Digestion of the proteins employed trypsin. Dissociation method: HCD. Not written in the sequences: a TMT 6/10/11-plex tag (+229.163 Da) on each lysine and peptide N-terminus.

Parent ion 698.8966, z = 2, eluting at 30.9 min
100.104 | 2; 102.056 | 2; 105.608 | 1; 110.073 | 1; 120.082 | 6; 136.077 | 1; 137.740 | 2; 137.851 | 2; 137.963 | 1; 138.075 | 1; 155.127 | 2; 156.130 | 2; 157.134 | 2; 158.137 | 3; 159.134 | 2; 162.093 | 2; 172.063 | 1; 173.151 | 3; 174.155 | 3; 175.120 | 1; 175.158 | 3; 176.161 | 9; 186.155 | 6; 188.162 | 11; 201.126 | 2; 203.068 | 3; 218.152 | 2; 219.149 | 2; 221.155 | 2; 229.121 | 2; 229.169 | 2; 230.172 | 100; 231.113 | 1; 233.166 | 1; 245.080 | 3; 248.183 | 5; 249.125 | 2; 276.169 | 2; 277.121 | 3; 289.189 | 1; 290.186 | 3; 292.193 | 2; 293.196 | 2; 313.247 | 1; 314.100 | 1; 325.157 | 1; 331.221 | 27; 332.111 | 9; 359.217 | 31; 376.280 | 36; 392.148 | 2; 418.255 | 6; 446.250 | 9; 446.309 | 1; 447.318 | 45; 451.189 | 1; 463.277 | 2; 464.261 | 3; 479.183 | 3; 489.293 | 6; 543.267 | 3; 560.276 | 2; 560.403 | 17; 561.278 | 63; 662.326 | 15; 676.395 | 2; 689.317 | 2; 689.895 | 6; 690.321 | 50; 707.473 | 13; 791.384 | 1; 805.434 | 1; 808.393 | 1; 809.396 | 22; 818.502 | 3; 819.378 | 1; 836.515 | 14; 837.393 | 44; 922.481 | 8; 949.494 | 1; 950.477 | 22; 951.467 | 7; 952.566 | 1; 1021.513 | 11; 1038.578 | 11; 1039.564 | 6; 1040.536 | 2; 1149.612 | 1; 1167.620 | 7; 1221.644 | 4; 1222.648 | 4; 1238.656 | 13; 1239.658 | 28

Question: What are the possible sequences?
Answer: ESDEFIAK
Estimated probability: 99%
Also possible: none close

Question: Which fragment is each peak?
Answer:
- y1, 376.280
- y2, 447.318
- y3, 560.403
- y4, 707.473
- y5, 836.515
- y7, 1038.578
- b1, 359.217
- b2, 446.250
- b3, 561.278
- b4, 690.321
- b5, 837.393
- b6, 950.477
- b7, 1021.513
- y5-H2O, 818.502
- b3-H2O, 543.267
- b5-H2O, 819.378
- a1, 331.221
- a2, 418.255
- a4, 662.326
- a5, 809.396
- a6, 922.481
- parent-H2O^2+, 689.895
- SD internal, 203.068
- DE internal, 245.080
- EF-CO internal, 249.125
- EF internal, 277.121
- SDE-H2O internal, 314.100
- SDE internal, 332.111
- DEF internal, 392.148
- SDEF internal, 479.183
- E immonium, 102.056
- F immonium, 120.082
- tag ion, 230.172

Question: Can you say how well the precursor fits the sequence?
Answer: m/z calculated: 698.8898. Resulting error: +9.7 ppm.